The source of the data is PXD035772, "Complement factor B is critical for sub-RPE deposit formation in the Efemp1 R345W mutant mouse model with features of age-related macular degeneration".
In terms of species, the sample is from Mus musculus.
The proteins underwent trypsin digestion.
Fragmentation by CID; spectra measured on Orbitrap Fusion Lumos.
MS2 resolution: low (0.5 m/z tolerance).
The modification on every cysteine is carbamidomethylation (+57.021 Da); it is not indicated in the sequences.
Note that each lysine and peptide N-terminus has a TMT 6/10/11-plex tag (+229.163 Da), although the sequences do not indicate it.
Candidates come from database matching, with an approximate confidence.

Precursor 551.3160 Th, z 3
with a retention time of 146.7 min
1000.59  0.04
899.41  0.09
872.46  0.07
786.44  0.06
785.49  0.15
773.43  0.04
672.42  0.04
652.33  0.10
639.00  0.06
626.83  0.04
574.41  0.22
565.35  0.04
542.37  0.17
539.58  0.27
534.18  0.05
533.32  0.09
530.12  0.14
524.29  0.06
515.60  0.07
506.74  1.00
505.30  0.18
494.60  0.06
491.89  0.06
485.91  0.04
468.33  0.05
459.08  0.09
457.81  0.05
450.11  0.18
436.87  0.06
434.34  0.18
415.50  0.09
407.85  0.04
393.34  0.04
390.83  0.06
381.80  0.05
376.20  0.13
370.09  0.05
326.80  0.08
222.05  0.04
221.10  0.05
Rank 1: LLDTLSQM(+15.99)EK
How sure: 99%
Modified residues: oxidation on M8
Formula: C66[13C]8H128N14[15N]2O23S
Theoretical neutral mass: 1650.9268 Da
Mass error: -0.4 ppm
Cleavages seen: 6 of 9
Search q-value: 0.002
Precursor neutral mass: 1650.926 Da
Order not fixed by the main ion series: L1-T4
Interpreted peaks:
376.20 → y1
505.30 → y2
652.33 → y3
326.80 → y3++
390.83 → y4++
434.34 → y5++
672.42 → b4
785.49 → b5
393.34 → b5++
872.46 → b6
436.87 → b6++
1000.59 → b7
574.41 → b8++
639.00 → b9++
491.89 → b7-H2O++
565.35 → b8-H2O++
786.44 → b5 13C